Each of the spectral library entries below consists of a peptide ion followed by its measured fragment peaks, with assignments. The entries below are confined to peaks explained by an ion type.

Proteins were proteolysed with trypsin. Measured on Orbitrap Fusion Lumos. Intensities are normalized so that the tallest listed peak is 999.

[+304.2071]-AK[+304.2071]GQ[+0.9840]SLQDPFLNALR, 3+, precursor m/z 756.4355
271.176 = 20 y2-NH3
288.203 = 15 y2
305.215 = 34 whole tag
359.241 = 15 y3
376.254 = 34 b1
404.780 = 30 b2++
456.256 = 18 y4-NH3
473.282 = 23 y4
497.813 = 57 b4++
541.329 = 60 b5++
543.291 = 15 PFLNA internal
586.366 = 21 y5
597.870 = 62 b6++
661.900 = 49 b7++
719.413 = 341 b8++
750.432 = 30 precursor-H2O+++
813.464 = 32 y7-NH3
830.486 = 999 y7
841.475 = 46 b10++
945.515 = 43 y8
946.525 = 46 y14++
1073.573 = 42 y9
1186.659 = 22 y10
1273.692 = 48 y11
1459.753 = 49 y13
Match probability: 95%

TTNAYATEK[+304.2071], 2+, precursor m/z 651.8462
136.076 = 98 immonium Y
185.092 = 132 b2-H2O
186.088 = 123 NA internal
203.102 = 132 b2
207.112 = 39 AY-CO internal
216.098 = 47 TN internal
235.107 = 35 AY internal
287.135 = 120 TNA internal
289.149 = 36 a3
299.135 = 193 b3-H2O
305.215 = 87 whole tag
317.145 = 282 b3
349.150 = 139 NAY internal
360.187 = 69 a4
367.722 = 51 y4-H2O++
370.173 = 96 b4-H2O
388.182 = 421 b4
451.320 = 514 y1
523.249 = 37 a5
533.235 = 56 b5-H2O
551.247 = 61 b5
562.352 = 69 y2-H2O
580.362 = 372 y2
663.401 = 37 y3-H2O
681.410 = 931 y3
734.439 = 157 y4-H2O
752.448 = 999 y4
897.498 = 64 y5-H2O
915.511 = 539 y5
986.549 = 107 y6
1100.593 = 57 y7
Match probability: 99%

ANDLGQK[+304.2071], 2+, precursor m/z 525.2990
169.060 = 79 b2-NH3
186.087 = 220 b2
201.123 = 87 DL-CO internal
229.118 = 38 DL internal
230.077 = 153 ND internal
283.103 = 51 b3-H2O
284.087 = 176 b3-NH3
301.114 = 855 b3
305.214 = 83 whole tag
343.161 = 39 NDL internal
386.203 = 36 a4
414.197 = 20 b4
451.319 = 668 y1
453.209 = 12 b5-H2O
454.191 = 13 b5-NH3
471.218 = 14 b5
561.366 = 40 y2-H2O
562.351 = 120 y2-NH3
579.378 = 230 y2
618.390 = 14 y3-H2O
619.373 = 144 y3-NH3
636.399 = 999 y3
749.484 = 126 y4
864.511 = 61 y5
Match probability: 99%

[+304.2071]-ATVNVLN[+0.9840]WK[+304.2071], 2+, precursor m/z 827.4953
305.214 = 177 whole tag
348.256 = 97 a1
376.251 = 229 b1
451.320 = 380 y1
477.299 = 170 b2
558.358 = 65 b3-H2O
576.366 = 220 b3
637.398 = 999 y2
690.410 = 433 b4
752.426 = 434 y3
761.486 = 66 a5
789.475 = 386 b5
865.508 = 270 y4
902.564 = 290 b6
964.581 = 86 y5
1017.591 = 449 b7
1078.624 = 77 y6
1203.664 = 99 b8
Match probability: 99%

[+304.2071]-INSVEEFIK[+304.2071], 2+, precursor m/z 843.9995
305.214 = 354 whole tag
390.303 = 239 a1
418.298 = 663 b1
451.319 = 999 y1
532.339 = 246 b2
564.403 = 348 y2
619.372 = 327 b3
690.447 = 71 a4
700.433 = 72 b4-H2O
711.471 = 339 y3
718.442 = 346 b4
834.990 = 112 precursor-H2O++
835.486 = 184 precursor-NH3++
840.511 = 251 y4
847.486 = 291 b5
948.529 = 64 a6
969.558 = 320 y5
976.522 = 522 b6
1068.623 = 132 y6
1095.597 = 126 a7
1123.589 = 465 b7
1155.657 = 147 y7
1236.680 = 373 b8
1269.699 = 333 y8
Match probability: 99%